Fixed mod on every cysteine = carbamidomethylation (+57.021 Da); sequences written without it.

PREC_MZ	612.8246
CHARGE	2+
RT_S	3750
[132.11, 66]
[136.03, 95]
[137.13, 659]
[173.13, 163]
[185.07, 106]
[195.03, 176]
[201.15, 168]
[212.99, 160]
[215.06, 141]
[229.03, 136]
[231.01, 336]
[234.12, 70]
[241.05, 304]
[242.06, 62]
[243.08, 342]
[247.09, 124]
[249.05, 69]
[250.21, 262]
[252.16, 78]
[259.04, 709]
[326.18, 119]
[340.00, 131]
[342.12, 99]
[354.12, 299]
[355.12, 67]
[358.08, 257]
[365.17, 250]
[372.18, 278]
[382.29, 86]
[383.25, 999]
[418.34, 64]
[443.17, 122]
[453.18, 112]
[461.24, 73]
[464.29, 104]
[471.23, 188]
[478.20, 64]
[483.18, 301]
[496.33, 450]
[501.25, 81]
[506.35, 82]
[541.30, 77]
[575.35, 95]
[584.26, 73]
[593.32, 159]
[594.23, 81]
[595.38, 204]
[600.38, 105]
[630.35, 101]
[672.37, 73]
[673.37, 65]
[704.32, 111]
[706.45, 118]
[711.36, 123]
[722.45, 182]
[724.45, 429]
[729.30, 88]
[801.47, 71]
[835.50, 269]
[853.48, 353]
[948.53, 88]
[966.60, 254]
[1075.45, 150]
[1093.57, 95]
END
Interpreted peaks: 132.11 (y1), 247.09 (y2), 383.25 (y3), 496.33 (y4), 595.38 (y5), 724.45 (y6), 853.48 (y7), 966.60 (y8), 259.04 (b2), 372.18 (b3), 501.25 (b4), 630.35 (b5), 729.30 (b6), 1093.57 (b9), 478.20 (y4-H2O), 706.45 (y6-H2O), 835.50 (y7-H2O), 418.34 (y7-H2O++), 948.53 (y8-H2O), 241.05 (b2-H2O), 354.12 (b3-H2O), 483.18 (b4-H2O), 711.36 (b6-H2O), 1075.45 (b9-H2O), 231.01 (a2)
Interpretation: EELEEVIK(+8.01)DI [0.99]
Modifications: a heavy SILAC label on K8
Calculated monoisotopic mass: 1223.6376 Da
Mass error: -2.4 ppm
Explained intensity: 54%
Backbone bonds with an ion: 8 of 9
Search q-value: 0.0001
From protein: Proteasome subunit alpha type-5 (PSMA5, P28066)
Protein positions: 232-241
Taxon: Homo sapiens
Precursor neutral mass: 1223.635 Da
Residues the ladder does not order: none

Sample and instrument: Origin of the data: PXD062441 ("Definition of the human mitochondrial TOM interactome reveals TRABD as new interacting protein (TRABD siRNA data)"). Species of origin: Homo sapiens. The sample: strain: HEK293 Flp-In T-REx; material: whole cell lysate; medium: SILAC DMEM high glucose with 10% dialyzed FBS; time: 72 h after siRNA transfection; silac mix: TRABD siRNA versus non-targeting siRNA. Proteins were cut into peptides with trypsin. Precursors were fragmented using HCD; instrument: Orbitrap Ascend. The fragment scans are low resolution (about ±0.5 m/z).